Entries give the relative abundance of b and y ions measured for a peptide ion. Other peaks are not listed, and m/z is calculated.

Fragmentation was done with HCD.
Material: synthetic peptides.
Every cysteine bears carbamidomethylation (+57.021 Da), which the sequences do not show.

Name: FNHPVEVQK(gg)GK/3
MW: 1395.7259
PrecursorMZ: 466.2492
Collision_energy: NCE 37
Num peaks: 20
147.113 8 y1
204.134 41 y2
262.119 4 b2
298.153 3 b5^2+
362.674 4 b6^2+
399.178 100 b3
412.208 1 b7^2+
446.272 75 y3
496.230 8 b4
499.785 1 y8^2+
568.315 3 y9^2+
574.331 18 y4
595.299 22 b5
673.399 10 y5
724.341 31 b6
802.442 5 y6
823.410 4 b7
901.510 1 y7
951.468 1 b8
998.563 4 y8

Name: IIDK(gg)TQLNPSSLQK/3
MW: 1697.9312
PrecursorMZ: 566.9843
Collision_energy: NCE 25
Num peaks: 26
147.113 4 y1
227.175 24 b2
275.171 3 y2
330.190 25 y6^2+
342.202 2 b3
343.198 2 b5^2+
387.211 5 y7^2+
388.255 3 y3
407.227 3 b6^2+
463.769 4 b7^2+
475.287 5 y4
520.790 4 b8^2+
562.320 6 y5
584.340 2 b4
659.372 100 y6
679.375 8 y11^2+
685.388 3 b5
736.889 77 y12^2+
773.415 29 y7
793.431 24 y13^2+
813.446 14 b6
886.499 11 y8
926.531 8 b7
1014.558 4 y9
1040.573 3 b8
1115.605 8 y10

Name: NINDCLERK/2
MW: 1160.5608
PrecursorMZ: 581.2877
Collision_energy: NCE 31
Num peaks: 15
147.113 3 y1
228.134 22 b2
303.214 10 y2
342.177 2 b3
353.189 3 y5^2+
410.703 2 y6^2+
432.257 5 y3
457.204 3 b4
467.724 23 y7^2+
524.266 17 y8^2+
545.341 5 y4
705.371 20 y5
820.398 21 y6
934.441 100 y7
1015.463 2 b8

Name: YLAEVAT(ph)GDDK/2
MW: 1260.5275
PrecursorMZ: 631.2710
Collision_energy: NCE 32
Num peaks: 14
147.113 24 y1
262.140 17 y2
277.155 100 b2
348.192 20 b3
377.167 3 y3
393.157 3 y7^2+
434.188 35 y4
477.234 10 b4
615.202 5 y5
686.239 11 y6
785.308 22 y7
914.350 11 y8
985.387 80 y9
1098.471 8 y10

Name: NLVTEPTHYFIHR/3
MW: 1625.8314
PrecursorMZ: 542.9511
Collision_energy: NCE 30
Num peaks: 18
175.119 14 y1
228.134 35 b2
312.178 3 y2
327.203 16 b3
425.262 7 y3
436.730 17 y6^2+
487.254 6 y7^2+
535.780 100 y8^2+
572.330 15 y4
600.301 13 y9^2+
650.825 65 y10^2+
700.359 96 y11^2+
735.394 22 y5
756.902 2 y12^2+
872.453 11 y6
973.500 6 y7
1070.553 30 y8
1199.596 2 y9

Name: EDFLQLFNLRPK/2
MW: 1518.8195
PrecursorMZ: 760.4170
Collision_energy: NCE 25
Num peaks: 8
244.166 67 y2
392.145 67 b3
627.394 33 y5
638.382 100 y10^2+
774.462 100 y6
887.546 100 y7
1015.605 100 y8
1276.668 67 b10